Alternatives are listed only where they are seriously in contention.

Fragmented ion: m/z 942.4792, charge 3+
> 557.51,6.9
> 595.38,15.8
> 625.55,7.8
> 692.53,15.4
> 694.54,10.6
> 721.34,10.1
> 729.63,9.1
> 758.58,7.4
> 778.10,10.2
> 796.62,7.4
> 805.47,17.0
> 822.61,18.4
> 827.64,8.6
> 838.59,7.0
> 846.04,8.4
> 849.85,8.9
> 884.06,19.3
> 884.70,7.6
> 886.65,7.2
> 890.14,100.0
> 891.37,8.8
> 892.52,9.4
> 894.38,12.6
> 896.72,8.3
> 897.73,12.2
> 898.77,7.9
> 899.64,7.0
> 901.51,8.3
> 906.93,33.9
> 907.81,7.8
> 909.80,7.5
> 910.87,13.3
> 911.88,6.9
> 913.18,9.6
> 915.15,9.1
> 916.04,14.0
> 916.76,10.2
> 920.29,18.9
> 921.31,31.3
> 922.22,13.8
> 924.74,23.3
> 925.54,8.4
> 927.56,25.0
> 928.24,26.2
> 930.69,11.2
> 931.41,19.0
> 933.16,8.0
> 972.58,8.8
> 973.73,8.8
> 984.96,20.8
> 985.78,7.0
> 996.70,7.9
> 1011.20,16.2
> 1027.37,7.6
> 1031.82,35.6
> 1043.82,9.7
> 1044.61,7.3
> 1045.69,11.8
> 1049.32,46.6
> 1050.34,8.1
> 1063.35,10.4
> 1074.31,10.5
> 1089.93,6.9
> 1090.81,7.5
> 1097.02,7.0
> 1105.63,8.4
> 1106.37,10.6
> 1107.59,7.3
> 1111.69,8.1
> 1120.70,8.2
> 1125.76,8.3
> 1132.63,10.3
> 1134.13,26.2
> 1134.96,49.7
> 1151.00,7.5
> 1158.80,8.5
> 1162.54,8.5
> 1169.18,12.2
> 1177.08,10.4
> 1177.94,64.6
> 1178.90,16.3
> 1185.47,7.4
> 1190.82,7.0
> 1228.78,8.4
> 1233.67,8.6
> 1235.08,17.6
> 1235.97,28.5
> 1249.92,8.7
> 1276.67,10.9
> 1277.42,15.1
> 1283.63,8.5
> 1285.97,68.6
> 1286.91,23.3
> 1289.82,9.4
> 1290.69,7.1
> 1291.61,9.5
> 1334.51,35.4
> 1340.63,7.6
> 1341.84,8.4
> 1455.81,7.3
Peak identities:
595.38	y5
692.53	y6
805.47	y7
1162.54	y10
625.55	y11 2+
838.59	y15 2+
1049.32	y18 2+
1105.63	y19 2+
1134.13	y20 2+
1177.94	y21 2+
1235.08	y22 2+
1285.97	y23 2+
1334.51	y24 2+
1011.20	b18 2+
920.29	y16 2+ or y8
Leading candidate: [+57.0215]-TPTDSGLEEYAEILSNKDIPFTTVK
Assignment confidence: medium
Not ruled out: nothing close
Precursor neutral mass: 2824.416 Da

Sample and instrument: Sample source (organism): Staphylococcus aureus subsp. aureus str. Newman. Recorded for this sample: strain: Newman; material: cells; medium: chemically defined medium without methionine; treatment: methionine addition after methionine deprivation; dose: 10 mM methionine; time: 60 min after methionine addition; method: Orbitrap Elite, label-free. Digest: trypsin. Fragmentation method: CID. Low-resolution MS/MS; allow 0.5 m/z on fragment masses.